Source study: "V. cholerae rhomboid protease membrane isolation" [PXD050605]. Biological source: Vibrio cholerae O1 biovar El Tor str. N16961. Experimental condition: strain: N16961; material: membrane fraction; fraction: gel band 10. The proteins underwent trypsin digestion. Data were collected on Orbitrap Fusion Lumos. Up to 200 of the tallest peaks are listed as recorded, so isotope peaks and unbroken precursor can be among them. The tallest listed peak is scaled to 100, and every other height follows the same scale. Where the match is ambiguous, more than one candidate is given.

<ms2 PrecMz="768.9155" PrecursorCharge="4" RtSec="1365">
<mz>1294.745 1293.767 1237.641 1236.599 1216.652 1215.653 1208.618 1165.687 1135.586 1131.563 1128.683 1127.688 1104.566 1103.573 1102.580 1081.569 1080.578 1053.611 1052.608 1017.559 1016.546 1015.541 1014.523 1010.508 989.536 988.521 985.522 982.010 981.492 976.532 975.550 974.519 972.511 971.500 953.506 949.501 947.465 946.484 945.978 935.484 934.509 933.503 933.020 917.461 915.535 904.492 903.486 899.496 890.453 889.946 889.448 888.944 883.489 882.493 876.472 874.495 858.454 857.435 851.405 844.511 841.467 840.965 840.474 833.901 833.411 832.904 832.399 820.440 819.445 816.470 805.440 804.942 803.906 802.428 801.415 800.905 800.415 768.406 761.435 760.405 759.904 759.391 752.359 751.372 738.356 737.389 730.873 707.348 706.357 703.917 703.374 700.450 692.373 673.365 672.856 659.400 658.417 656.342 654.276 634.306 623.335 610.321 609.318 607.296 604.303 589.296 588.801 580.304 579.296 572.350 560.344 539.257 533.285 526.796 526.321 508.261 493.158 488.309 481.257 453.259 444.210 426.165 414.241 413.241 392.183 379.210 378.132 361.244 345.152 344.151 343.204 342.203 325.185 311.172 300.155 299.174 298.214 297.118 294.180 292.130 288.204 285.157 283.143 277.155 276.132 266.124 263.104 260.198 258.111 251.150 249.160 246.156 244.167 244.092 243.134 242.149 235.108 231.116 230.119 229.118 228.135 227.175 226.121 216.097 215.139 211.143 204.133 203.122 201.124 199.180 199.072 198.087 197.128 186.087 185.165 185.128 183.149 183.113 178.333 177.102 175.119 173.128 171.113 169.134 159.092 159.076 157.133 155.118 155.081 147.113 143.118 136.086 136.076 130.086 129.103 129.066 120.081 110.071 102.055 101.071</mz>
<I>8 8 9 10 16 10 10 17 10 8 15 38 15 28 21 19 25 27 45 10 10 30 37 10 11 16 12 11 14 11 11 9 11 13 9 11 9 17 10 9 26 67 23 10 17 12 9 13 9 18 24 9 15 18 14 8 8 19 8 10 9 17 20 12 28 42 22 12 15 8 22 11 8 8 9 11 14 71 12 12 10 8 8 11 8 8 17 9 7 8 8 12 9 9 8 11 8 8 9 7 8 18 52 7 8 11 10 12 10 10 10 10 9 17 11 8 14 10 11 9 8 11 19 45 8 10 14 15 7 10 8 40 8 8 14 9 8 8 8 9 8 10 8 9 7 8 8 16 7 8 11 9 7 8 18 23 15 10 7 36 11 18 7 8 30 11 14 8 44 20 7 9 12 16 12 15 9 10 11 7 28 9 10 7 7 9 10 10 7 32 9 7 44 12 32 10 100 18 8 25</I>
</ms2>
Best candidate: VMIHQPLGGFQGQASDIQIHAQEILTIK - confident
Mods: none
Calculated monoisotopic mass: 3071.6226 Da
Precursor mass error: +3.3 ppm
Explained intensity: 28%
Residues the ladder does not order: V1-M2, I3-H4, Q22-L25
Labelled peaks: 120.081 -> imm. F, 933.503 -> b9, 609.318 -> b5, 1052.608 -> y9, 147.113 -> y1, 129.103 -> y1-H2O, 1053.611 -> y9 M+1, 934.509 -> b9 M+1, 1080.578 -> b10, 101.071 -> imm. Q, 933.020 -> y17²⁺, 840.474 -> y15²⁺, 110.071 -> imm. H, 610.321 -> b5 M+1, 915.535 -> y8, 1165.687 -> y10, 946.484 -> b18-NH3²⁺ M+1, 260.198 -> y2, 988.521 -> y18-NH3²⁺, 819.445 -> b7, 361.244 -> y3, 876.472 -> b8, 904.492 -> y16²⁺, 130.086 -> y1-NH3, 761.435 -> y13²⁺, 228.135 -> internal-LGG, 804.942 -> y14²⁺, 481.257 -> b4, 1208.618 -> b11, 231.116 -> b2, 379.210 -> internal-IHQ, 844.511 -> y7, 945.978 -> b18-NH3²⁺, 1293.767 -> y11, 858.454 -> b8-H2O, 703.917 -> y12²⁺, 444.210 -> internal-SDIQ, 102.055 -> imm. E, 203.122 -> a2, 325.185 -> internal-PLGG, 706.357 -> b6
Apparently also in the isolation window: DIIAILGM(ox)DELSEADKQVVAR [z=3] - 175.119 -> y1, 229.118 -> b2, 246.156 -> y2, 342.203 -> b3, 413.241 -> b4, 526.321 -> b5, 572.350 -> y5, 700.450 -> y6, 1102.580 -> y10